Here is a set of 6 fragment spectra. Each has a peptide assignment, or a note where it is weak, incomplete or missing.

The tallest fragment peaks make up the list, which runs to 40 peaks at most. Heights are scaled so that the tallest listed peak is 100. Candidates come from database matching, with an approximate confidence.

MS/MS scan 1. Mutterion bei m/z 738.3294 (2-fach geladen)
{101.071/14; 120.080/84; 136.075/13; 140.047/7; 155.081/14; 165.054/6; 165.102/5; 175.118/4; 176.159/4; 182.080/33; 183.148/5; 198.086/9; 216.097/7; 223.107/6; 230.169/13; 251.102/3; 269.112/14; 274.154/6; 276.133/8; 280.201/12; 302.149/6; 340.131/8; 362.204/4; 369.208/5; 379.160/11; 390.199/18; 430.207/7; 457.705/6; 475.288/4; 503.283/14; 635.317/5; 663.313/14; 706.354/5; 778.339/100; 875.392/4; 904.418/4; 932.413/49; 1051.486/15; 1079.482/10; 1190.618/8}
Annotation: 182.080 is y1 +Y | 269.112 is y2 +S | 390.199 is b1 +[TMT6plex]-C[Carbamidomethyl] | 503.283 is b2 +L | 663.313 is b3 +C[Carbamidomethyl] | 778.339 is b4 +D | 875.392 is b5 +P | 932.413 is b6 +G | 1079.482 is b7 +F | 251.102 is y2-H2O | 379.160 is y3-H2O | 362.204 is a1 | 475.288 is a2 | 635.317 is a3 | 904.418 is a6 | 1051.486 is a7 | 155.081 is PG internal | 198.086 is QS-H2O internal | 216.097 is QS internal | 276.133 is FQ internal | 302.149 is PGF internal | 430.207 is PGFQ internal | 101.071 is immonium Q | 120.080 is immonium F | 136.075 is immonium Y | 230.169 is intact tag
Top candidate: [TMT6plex]-C[Carbamidomethyl]LC[Carbamidomethyl]DPGFQSY (prob. 99%)
Mods: a TMT 6/10/11-plex tag on the N-terminus, carbamidomethylation on C1 and carbamidomethylation on C3
Monoisotopic mass: 1474.6424 Da
Explained intensity: 84%
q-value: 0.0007
Peptide ends: one end was not made by the enzyme

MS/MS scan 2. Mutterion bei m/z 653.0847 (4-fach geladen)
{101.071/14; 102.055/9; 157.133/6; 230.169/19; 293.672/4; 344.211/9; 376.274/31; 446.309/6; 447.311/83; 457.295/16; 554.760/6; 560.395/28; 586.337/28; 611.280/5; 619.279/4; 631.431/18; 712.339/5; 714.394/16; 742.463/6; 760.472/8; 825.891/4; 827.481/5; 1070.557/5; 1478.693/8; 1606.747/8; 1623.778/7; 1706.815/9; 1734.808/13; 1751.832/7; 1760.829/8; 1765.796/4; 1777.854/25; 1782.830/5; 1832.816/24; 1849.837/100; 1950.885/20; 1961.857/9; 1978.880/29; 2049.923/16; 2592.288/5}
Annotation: 376.274 is y1 +K[TMT6plex] | 447.311 is y2 +A | 560.395 is y3 +I | 631.431 is y4 +A | 760.472 is y5 +E | 1782.830 is y13 | 344.211 is b1 +[TMT6plex]-N | 457.295 is b2 +I | 586.337 is b3 +E | 714.394 is b4 +Q | 827.481 is b5 +L | 1070.557 is b7 +NE | 1478.693 is b10 +E[Cation:Ca]LQ | 1606.747 is b11 +Q | 1734.808 is b12 +Q | 1849.837 is b13 +D | 1978.880 is b14 +E | 2049.923 is b15 +A | 742.463 is y5-H2O | 825.891 is y12-H2O++ | 1765.796 is y13-NH3 | 1832.816 is b13-NH3 | 1961.857 is b14-NH3 | 1706.815 is a12 | 1950.885 is a14 | 101.071 is immonium Q | 102.055 is immonium E | 230.169 is intact tag
Top candidate: [TMT6plex]-NIEQLNEELQQQDEAIAK[TMT6plex] + a calcium ion in place of two protons (+37.947 Da) (site open) (prob. 90%)
Organism: Nematostella vectensis

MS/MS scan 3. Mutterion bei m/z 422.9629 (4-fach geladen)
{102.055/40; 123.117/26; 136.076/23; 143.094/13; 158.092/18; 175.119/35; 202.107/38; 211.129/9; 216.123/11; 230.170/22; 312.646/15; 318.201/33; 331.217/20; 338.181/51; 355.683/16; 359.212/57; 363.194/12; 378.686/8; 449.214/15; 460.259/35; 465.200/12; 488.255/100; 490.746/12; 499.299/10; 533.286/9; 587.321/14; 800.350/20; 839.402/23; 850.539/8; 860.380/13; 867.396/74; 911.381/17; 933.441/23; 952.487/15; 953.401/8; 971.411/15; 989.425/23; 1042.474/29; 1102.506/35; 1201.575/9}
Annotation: 175.119 is y1 +R | 338.181 is y2 +Y | 989.425 is y7 | 1102.506 is y8 +L | 1201.575 is y9 +V | 359.212 is b1 +[TMT6plex]-E | 488.255 is b2 +E | 587.321 is b3 +V | 867.396 is b5 +LE[Cation:Ca] | 158.092 is y1-NH3 | 449.214 is y3-H2O | 971.411 is y7-H2O | 331.217 is a1 | 460.259 is a2 | 839.402 is a5 | 102.055 is immonium E | 136.076 is immonium Y | 230.170 is intact tag
Top candidate: [TMT6plex]-EEVLEILEEYR + a calcium ion in place of two protons (+37.947 Da) (site open) (prob. 90%)
Organism: Nematostella vectensis

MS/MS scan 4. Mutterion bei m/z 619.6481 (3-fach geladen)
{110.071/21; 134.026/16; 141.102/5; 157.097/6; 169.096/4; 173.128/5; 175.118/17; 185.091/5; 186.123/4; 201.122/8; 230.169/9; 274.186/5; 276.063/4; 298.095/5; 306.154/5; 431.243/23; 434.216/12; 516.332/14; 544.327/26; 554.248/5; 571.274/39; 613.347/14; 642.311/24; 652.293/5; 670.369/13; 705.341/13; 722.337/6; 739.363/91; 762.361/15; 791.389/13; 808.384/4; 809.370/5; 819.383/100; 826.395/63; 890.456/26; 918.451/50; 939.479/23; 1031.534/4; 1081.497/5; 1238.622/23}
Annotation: none made
Top candidate: no peptide assigned

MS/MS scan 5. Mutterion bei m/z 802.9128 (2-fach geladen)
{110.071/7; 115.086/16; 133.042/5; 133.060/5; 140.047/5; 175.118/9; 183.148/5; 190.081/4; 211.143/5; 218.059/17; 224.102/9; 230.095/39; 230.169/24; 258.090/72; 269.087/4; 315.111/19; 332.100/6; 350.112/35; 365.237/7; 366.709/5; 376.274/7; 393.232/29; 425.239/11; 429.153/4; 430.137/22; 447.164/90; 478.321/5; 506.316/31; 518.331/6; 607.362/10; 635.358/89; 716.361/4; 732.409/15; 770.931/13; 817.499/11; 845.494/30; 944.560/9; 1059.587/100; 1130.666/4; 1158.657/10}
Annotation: 133.060 is y1 +N | 190.081 is y2 +G | 350.112 is y3 +C[Carbamidomethyl] | 447.164 is y4 +P | 393.232 is b1 +[TMT6plex]-Y | 506.316 is b2 +I | 635.358 is b3 +E | 732.409 is b4 +P | 845.494 is b5 +I | 944.560 is b6 +V | 1059.587 is b7 +D | 1158.657 is b8 +V | 332.100 is y3-H2O | 429.153 is y4-H2O | 430.137 is y4-NH3 | 365.237 is a1 | 478.321 is a2 | 607.362 is a3 | 817.499 is a5 | 1130.666 is a8 | 183.148 is PI-CO internal | 211.143 is PI internal | 218.059 is C[Carbamidomethyl]G internal | 230.095 is PC[Carbamidomethyl]-CO internal | 258.090 is PC[Carbamidomethyl] internal | 315.111 is PC[Carbamidomethyl]G internal | 425.239 is PIVD internal | 133.042 is immonium C(cam) | 230.169 is intact tag
Top candidate: [TMT6plex]-YIEPIVDVPC[Carbamidomethyl]GN (prob. 99%)
Mods: a TMT 6/10/11-plex tag on the N-terminus and carbamidomethylation on C10
Monoisotopic mass: 1603.8119 Da
Explained intensity: 89%
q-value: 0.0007
Organism: Nematostella vectensis
Peptide ends: one end was not made by the enzyme

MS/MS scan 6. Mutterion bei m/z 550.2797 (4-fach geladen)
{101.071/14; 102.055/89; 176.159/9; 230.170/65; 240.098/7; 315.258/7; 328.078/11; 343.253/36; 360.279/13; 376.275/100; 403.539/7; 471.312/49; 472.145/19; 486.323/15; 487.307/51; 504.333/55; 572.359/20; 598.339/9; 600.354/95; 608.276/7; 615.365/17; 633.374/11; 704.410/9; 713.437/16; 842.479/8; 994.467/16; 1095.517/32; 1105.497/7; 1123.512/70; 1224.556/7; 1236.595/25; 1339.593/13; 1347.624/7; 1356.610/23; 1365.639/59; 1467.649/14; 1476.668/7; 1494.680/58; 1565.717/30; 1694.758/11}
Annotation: 376.275 is y1 +K[TMT6plex] | 504.333 is y2 +Q | 633.374 is y3 +E | 704.410 is y4 +A | 1356.610 is y9 | 343.253 is b1 +[TMT6plex]-L | 471.312 is b2 +Q | 600.354 is b3 +E | 713.437 is b4 +L | 842.479 is b5 +E | 1123.512 is b7 +NE[Cation:Ca] | 1236.595 is b8 +L | 1365.639 is b9 +E | 1494.680 is b10 +E | 1565.717 is b11 +A | 1694.758 is b12 +E | 486.323 is y2-H2O | 487.307 is y2-NH3 | 615.365 is y3-H2O | 1224.556 is y8-H2O | 1339.593 is y9-NH3 | 1467.649 is y10-H2O | 1105.497 is b7-H2O | 1347.624 is b9-H2O | 1476.668 is b10-H2O | 315.258 is a1 | 572.359 is a3 | 1095.517 is a7 | 101.071 is immonium Q | 102.055 is immonium E | 230.170 is intact tag
Top candidate: [TMT6plex]-LQELENELEEAEQK[TMT6plex] with a calcium ion in place of two protons (+37.947 Da); the site is not settled (prob. 90%)
Organism: Nematostella vectensis

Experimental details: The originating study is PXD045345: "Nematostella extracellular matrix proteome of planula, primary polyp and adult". The analysed material came from Nematostella vectensis. The enzyme used for digestion was trypsin. Data were collected on Q Exactive.